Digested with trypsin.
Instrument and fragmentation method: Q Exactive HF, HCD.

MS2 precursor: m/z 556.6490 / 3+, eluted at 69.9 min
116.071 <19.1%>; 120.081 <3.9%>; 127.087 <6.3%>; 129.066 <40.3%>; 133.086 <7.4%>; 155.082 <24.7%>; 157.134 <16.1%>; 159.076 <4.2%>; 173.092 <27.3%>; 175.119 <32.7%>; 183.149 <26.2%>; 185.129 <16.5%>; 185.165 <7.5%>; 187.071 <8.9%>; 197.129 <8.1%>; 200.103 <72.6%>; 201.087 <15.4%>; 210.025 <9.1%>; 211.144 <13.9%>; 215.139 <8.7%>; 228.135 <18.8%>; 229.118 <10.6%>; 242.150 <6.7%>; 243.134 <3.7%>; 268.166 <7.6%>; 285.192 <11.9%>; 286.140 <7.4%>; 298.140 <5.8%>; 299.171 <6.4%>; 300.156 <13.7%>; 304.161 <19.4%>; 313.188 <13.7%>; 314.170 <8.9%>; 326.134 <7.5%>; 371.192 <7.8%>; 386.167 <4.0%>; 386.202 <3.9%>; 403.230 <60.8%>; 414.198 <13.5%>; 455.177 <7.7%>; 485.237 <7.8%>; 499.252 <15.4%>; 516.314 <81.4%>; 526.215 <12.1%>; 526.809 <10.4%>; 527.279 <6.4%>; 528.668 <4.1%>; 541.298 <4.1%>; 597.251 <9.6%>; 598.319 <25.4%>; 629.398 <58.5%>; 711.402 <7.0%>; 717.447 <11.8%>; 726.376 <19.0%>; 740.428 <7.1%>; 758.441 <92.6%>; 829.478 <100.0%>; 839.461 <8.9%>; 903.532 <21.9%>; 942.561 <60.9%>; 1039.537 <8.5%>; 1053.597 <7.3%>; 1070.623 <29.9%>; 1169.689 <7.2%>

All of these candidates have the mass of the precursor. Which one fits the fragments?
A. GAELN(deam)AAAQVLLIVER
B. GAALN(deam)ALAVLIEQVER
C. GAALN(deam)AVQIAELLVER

C = GAALN(deam)AVQIAELLVER.

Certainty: probable
Assignments: 129.066 -> b2, 157.134 -> internal-AL-CO, 159.076 -> internal-N(deam)A-CO, 173.092 -> internal-AE-CO, 175.119 -> y1, 185.129 -> internal-AL, 187.071 -> internal-N(deam)A, 200.103 -> b3, 201.087 -> internal-AE, 215.139 -> internal-EL-CO, 228.135 -> internal-VQ, 229.118 -> internal-LN(deam), 242.150 -> internal-QI, 243.134 -> internal-EL, 285.192 -> a4, 286.140 -> internal-N(deam)AV, 299.171 -> internal-AVQ, 300.156 -> internal-ALN(deam), 304.161 -> y2, 313.188 -> b4, 314.170 -> internal-IAE, 371.192 -> internal-AALN(deam), 386.202 -> y3-NH3, 403.230 -> y3, 414.198 -> internal-N(deam)AVQ, 499.252 -> b6, 516.314 -> y4, 526.809 -> y9-H2O++, 598.319 -> b7, 629.398 -> y5, 726.376 -> b8, 740.428 -> y6-H2O, 758.441 -> y6, 829.478 -> y7, 839.461 -> b9, 942.561 -> y8, 1039.537 -> b11, 1053.597 -> y9-NH3, 1070.623 -> y9, 1169.689 -> y10